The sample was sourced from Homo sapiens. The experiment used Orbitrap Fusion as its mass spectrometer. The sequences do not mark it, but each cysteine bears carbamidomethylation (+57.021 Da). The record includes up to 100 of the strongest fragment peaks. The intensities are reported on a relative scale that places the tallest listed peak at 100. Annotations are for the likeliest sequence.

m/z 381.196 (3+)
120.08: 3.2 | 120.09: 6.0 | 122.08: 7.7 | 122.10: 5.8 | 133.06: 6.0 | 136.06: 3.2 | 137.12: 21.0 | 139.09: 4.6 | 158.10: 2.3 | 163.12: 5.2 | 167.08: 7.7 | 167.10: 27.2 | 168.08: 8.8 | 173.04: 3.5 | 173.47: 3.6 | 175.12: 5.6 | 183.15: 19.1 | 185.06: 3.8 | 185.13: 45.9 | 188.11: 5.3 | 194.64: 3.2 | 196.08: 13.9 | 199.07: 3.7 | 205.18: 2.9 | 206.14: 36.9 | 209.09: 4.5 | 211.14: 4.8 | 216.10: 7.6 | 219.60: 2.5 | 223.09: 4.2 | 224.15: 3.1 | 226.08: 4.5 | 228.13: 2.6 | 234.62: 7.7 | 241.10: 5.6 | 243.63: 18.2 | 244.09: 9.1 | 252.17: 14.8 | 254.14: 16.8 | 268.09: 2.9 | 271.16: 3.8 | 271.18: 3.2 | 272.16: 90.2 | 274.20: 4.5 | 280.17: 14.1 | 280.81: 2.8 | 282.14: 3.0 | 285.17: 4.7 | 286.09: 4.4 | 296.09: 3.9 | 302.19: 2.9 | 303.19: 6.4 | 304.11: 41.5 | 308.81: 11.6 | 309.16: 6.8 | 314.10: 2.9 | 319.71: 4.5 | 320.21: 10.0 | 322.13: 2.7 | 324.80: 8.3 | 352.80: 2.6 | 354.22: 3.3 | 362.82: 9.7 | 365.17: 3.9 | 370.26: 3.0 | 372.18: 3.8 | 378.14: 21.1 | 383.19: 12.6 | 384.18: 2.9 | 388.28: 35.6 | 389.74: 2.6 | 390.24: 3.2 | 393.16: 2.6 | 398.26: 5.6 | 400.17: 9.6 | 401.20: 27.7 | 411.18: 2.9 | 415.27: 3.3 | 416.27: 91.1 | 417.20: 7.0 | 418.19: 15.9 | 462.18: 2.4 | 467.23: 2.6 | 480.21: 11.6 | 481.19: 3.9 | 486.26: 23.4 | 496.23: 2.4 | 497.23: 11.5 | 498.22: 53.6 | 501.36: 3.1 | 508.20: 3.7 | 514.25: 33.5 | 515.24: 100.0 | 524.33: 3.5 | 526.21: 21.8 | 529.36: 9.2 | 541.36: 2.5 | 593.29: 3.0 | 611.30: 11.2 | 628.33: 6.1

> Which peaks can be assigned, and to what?
185.13 = y1 +R[+10.0083], 272.16 = y2 +S, 401.20 = y3 +E, 515.24 = y4 +N, 628.33 = y5 +I, 304.11 = b2 +K[+8.0142]S[+79.9663], 514.25 = b4 +PI, 383.19 = y3-H2O, 498.22 = y4-NH3, 611.30 = y5-NH3, 206.14 = b2-H3PO4, 303.19 = b3-H3PO4, 416.27 = b4-H3PO4, 497.23 = b4-NH3, 529.36 = b5-H3PO4, 486.26 = a4, 183.15 = int PI-CO, 211.14 = int PI, 216.10 = int NE-CO, 226.08 = int NE-H2O, 228.13 = int IN, 244.09 = int NE, 378.14 = int S[+79.9663]PI

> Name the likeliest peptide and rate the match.
K[+8.0142]S[+79.9663]PIINESR[+10.0083]
Certainty: very high

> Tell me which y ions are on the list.
y1, y2, y3, y4 and y5.

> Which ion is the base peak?
mz=515.24; ion=y4; description=the last 4 residues (NESR), charge 1+